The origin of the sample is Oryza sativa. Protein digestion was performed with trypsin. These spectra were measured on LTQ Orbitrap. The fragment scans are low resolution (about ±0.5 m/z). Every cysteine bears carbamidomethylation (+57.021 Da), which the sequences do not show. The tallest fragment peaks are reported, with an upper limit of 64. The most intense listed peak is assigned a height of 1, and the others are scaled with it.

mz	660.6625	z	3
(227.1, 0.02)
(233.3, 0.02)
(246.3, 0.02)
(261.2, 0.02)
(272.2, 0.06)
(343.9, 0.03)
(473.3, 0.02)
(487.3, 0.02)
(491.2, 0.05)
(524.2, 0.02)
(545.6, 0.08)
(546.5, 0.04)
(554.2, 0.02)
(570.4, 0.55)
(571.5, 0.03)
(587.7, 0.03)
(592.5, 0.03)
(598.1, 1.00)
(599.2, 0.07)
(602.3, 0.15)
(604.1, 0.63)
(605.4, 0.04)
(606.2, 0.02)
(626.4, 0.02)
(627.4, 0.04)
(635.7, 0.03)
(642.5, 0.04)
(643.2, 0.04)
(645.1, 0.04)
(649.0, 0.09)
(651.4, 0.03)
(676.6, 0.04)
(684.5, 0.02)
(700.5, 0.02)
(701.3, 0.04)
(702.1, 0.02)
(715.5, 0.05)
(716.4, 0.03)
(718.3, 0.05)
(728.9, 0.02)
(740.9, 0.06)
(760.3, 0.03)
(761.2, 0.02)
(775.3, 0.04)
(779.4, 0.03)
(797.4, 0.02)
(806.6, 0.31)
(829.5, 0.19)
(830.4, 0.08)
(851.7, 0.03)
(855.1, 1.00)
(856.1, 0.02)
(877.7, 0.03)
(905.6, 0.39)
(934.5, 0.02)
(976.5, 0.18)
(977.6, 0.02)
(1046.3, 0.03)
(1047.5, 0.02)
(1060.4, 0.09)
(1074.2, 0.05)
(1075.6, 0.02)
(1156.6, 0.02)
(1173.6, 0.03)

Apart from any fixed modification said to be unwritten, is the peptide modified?
No modification to report.

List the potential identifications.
{"GITPMATNFLHEYMINK": "near certain"}

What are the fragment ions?
y2 (261.2), b3 (272.2), y14 3+ (570.4), b11 2+ (592.5), y9 2+ (598.1), y15 3+ (604.1), y12 2+ (740.9), y6-H2O (779.4), y13 2+ (806.6), y14 2+ (855.1), y15 2+ (905.6), y7 (934.5)

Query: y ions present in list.
y2, y7, y9, y12, y13, y14 and y15.